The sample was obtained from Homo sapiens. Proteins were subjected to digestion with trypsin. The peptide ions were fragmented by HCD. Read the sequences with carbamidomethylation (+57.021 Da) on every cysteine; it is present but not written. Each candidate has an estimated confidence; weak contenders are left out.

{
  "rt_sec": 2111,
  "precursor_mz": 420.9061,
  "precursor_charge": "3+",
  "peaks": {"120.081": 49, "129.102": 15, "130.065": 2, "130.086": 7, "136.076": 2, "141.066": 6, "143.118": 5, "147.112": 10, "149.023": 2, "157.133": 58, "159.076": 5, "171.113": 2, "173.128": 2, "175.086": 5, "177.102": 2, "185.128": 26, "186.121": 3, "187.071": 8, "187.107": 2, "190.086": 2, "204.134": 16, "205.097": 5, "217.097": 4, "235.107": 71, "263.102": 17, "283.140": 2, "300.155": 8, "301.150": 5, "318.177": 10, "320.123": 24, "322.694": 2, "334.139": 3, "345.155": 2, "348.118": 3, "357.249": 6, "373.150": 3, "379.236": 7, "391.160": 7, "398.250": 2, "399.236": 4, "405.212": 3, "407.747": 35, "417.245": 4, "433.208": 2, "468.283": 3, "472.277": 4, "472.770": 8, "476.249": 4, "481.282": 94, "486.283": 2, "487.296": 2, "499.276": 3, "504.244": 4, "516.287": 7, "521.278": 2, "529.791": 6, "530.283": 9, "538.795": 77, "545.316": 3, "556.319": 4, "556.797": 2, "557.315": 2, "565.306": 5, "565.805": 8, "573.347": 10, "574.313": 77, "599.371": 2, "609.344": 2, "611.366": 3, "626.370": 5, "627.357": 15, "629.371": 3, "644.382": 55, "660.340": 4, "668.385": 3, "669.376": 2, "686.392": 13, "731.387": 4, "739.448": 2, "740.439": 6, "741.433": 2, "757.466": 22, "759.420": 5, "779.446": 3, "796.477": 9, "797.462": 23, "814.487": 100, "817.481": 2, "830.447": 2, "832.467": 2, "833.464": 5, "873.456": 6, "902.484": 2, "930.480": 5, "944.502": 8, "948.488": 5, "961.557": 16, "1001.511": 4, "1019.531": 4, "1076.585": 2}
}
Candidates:
* IADFGLAREIR - low, 50%
* IADFGLARELR - low, 50%
Observed mass: 1259.696 Da
Explained peaks (best match): 417.245 -> y3 +EIR, 573.347 -> y4 +R, 644.382 -> y5 +A, 322.694 -> y5²⁺, 757.466 -> y6 +L, 379.236 -> y6²⁺, 814.487 -> y7 +G, 407.747 -> y7²⁺, 961.557 -> y8 +F, 481.282 -> y8²⁺, 1076.585 -> y9 +D, 538.795 -> y9²⁺, 574.313 -> y10²⁺ +A, 185.128 -> b2 +IA, 300.155 -> b3 +D, 504.244 -> b5 +FG, 399.236 -> y3-H2O, 556.319 -> y4-NH3, 626.370 -> y5-H2O, 627.357 -> y5-NH3, 740.439 -> y6-NH3, 796.477 -> y7-H2O, 797.462 -> y7-NH3, 472.277 -> y8-H2O²⁺, 472.770 -> y8-NH3²⁺, 529.791 -> y9-H2O²⁺, 530.283 -> y9-NH3²⁺, 565.306 -> y10-H2O²⁺, 565.805 -> y10-NH3²⁺, 157.133 -> a2, 476.249 -> a5, 143.118 -> int(GL-CO), 159.076 -> int(AD-CO), 171.113 -> int(GL), 177.102 -> int(FG-CO), 187.071 -> int(AD), 205.097 -> int(FG), 235.107 -> int(DF-CO), 263.102 -> int(DF), 320.123 -> int(DFG), 334.139 -> int(ADF), 391.160 -> int(ADFG), 398.250 -> int(GLAR), 433.208 -> int(DFGL), 120.081 -> imm F